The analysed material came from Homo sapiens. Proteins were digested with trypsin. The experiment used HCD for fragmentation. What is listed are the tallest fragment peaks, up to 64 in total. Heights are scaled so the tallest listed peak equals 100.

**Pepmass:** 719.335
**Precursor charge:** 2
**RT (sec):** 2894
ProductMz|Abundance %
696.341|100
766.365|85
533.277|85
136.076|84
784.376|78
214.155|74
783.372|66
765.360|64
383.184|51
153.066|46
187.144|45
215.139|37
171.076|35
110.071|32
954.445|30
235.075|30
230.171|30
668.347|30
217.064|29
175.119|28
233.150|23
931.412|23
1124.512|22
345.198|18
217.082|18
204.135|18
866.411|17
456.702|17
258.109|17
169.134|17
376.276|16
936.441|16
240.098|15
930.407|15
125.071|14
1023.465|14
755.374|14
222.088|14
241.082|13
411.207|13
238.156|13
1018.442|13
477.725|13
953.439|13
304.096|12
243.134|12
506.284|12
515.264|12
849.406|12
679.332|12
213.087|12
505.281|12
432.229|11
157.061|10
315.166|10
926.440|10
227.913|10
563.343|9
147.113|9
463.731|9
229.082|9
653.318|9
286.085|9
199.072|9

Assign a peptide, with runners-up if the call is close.
[TMT6plex]-DSTYSM[Oxidation]SSTLT
Conf.: high, 99%

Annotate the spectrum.
136.076: immonium Y | 215.139: y2-H2O | 230.171: cleaved tag | 233.150: y2 | 345.198: b1 | 432.229: b2 | 505.281: a3 | 515.264: b3-H2O | 533.277: b3 | 668.347: a4 | 696.341: b4 | 755.374: a5 | 765.360: b5-H2O | 783.372: b5 | 866.411: b6-CH4SO | 930.407: b6 | 953.439: b7-CH4SO

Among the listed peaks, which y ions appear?
y2.

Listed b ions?
b1, b2, b3, b4, b5 and b6.

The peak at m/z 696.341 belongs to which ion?
Ion: b4. m/z: 696.341. Corresponds to the first 4 residues (DSTY), charge 1+.